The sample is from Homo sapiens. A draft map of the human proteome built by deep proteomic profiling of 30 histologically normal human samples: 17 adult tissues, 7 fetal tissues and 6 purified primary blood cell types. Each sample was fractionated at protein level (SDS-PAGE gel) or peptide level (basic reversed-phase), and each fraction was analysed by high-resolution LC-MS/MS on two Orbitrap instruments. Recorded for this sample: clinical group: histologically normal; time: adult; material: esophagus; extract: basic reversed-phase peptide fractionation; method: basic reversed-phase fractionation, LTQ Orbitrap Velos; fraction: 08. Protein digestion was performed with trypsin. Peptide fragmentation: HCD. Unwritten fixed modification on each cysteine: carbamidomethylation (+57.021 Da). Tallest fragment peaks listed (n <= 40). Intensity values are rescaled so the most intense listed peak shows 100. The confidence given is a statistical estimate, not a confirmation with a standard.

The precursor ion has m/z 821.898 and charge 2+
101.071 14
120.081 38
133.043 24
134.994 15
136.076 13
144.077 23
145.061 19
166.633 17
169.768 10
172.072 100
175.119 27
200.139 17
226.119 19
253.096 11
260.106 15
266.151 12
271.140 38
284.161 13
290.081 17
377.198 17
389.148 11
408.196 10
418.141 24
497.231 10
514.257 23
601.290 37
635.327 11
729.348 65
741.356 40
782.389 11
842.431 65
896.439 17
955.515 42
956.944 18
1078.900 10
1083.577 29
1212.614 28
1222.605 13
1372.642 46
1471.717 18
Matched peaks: y1 175.119 | y3 377.198 | y4 514.257 | y5 601.290 | y6 729.348 | y7 842.431 | y8 955.515 | y9 1083.577 | y10 1212.614 | y11 1372.642 | y12 1471.717 | b1 172.072 | b2 271.140 | y4-NH3 497.231 | b7-H2O 896.439 | a1 144.077 | internal VC 260.106 | internal CE 290.081 | internal VCE 389.148 | internal CEQ 418.141 | imm. Q 101.071 | imm. C(cam) 133.043
Rank 1: (carb)-QVCEQLIQSHMAR
Certainty: secure, 99%
Modified residues: carbamylation on the N-terminus
Formula: C66H111N23O22S2
Monoisotopic mass: 1641.7715 Da
Protein: Collagen alpha-1(XIV) chain (COL14A1, Q05707)
Position in protein: 1622-1634
Organism: Homo sapiens
Order not fixed by the main ion series: M11-A12